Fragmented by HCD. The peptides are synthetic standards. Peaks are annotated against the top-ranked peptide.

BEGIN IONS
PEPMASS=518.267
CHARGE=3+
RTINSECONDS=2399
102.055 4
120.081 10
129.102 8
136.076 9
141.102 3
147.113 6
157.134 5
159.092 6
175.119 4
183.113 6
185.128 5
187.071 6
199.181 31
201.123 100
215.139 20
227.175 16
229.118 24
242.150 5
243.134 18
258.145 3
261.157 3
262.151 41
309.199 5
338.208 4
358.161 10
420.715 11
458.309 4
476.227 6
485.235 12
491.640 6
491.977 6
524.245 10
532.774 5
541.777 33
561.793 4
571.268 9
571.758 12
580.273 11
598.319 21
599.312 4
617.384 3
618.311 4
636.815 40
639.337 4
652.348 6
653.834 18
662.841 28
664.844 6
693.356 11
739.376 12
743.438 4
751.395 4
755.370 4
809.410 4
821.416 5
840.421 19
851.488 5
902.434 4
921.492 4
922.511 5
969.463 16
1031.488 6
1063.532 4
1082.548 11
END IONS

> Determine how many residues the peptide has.
13 residues in total.

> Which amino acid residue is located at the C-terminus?
R (arginine).

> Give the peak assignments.
175.119 = y1, 262.151 = y2, 524.245 = y4, 739.376 = y6, 840.421 = y7, 420.715 = y7^2, 969.463 = y8, 485.235 = y8^2, 1082.548 = y9, 541.777 = y9^2, 598.319 = y10^2, 662.841 = y11^2, 229.118 = b2, 358.161 = b3, 476.227 = y8-H2O^2, 532.774 = y9-H2O^2, 653.834 = y11-H2O^2, 201.123 = a2, 199.181 = int. IL-CO, 215.139 = int. LE-CO, 227.175 = int. IL, 243.134 = int. LE, 102.055 = imm E, 120.081 = imm F

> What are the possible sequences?
#1 DLEILETSKFDSR (confidence 0.99)

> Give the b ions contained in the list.
b2 and b3.